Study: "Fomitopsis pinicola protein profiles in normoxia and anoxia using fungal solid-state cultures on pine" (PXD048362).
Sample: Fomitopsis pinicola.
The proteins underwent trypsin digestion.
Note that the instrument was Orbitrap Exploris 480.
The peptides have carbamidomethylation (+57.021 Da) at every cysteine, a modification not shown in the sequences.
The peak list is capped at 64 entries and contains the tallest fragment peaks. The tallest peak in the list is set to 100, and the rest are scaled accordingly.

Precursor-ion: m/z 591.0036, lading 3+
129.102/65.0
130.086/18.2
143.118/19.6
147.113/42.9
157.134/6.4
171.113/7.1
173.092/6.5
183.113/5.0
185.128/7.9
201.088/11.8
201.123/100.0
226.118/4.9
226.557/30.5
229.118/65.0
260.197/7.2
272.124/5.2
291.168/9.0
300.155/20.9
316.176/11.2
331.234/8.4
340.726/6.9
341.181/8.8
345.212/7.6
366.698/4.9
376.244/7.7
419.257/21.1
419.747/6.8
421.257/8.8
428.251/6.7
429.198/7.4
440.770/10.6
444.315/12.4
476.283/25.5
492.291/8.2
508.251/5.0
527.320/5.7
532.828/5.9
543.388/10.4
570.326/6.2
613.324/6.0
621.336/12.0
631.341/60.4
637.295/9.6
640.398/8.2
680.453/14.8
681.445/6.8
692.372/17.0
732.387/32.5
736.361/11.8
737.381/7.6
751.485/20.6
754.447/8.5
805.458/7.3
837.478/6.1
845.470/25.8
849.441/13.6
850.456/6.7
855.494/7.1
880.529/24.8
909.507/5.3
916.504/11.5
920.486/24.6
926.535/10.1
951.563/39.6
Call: GLKLDLNTALTPDKGSK
Confidence: confident, 99%
Elemental formula: C77H135N21O26; Precursor error: +0.1 ppm; Intensity explained: 39%; Backbone bonds with an ion: 11 of 16; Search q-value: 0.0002; Precursor neutral mass: 1769.989 Da; Stretches of unproven order: G1-L2, K3-D5, P12-D13, G15-S16
Interpreted peaks:
147.113	y1 +K
291.168	y3 +GS
419.257	y4 +K
631.341	y6 +PD
316.176	y6^2
732.387	y7 +T
366.698	y7^2
845.470	y8 +L
916.504	y9 +A
171.113	b2 +GL
527.320	b5 +KLD
640.398	b6 +L
754.447	b7 +N
855.494	b8 +T
428.251	b8^2
926.535	b9 +A
129.102	y1-H2O
130.086	y1-NH3
613.324	y6-H2O
837.478	b8-H2O
909.507	b9-NH3
143.118	a2
341.181	int PDK
Probable co-eluting peptide: DLAEAHVLAIK (2+), giving b2 229.118, y2 260.197, b3 300.155, y3 331.234, b4 429.198, y4 444.315, y5 543.388, b6 637.295, b7 736.361, y7 751.485, b8 849.441, y8 880.529, b9 920.486, y9 951.563